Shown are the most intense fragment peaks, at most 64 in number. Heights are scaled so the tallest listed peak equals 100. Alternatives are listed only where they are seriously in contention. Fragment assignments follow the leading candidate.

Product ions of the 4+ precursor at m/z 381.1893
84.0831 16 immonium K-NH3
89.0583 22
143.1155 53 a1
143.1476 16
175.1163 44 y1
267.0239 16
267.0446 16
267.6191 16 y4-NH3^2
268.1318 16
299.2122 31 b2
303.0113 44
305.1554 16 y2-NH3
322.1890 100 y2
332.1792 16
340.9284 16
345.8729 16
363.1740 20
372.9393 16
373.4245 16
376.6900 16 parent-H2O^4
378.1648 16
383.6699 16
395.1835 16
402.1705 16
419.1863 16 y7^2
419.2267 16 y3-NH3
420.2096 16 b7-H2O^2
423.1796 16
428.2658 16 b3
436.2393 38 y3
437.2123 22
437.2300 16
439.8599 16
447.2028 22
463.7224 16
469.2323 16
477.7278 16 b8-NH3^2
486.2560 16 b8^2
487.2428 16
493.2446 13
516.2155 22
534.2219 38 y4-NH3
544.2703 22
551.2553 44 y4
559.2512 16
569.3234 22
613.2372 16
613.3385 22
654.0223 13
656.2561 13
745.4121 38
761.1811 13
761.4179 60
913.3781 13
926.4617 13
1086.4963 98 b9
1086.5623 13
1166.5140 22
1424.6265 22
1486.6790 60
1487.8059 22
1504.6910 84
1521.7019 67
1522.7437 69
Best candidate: (cam)-LKEEKGDNDNFR
Conf.: 45%
Lower-ranked matches: LK(cam)EEKGDNDNFR - 15%
Too few site-determining ions to place the modification firmly.
Neutral mass: 1520.728 Da

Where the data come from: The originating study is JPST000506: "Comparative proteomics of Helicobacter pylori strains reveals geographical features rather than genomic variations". Recorded for this sample: organism: Helicobacter pylori. Cleaved with trypsin.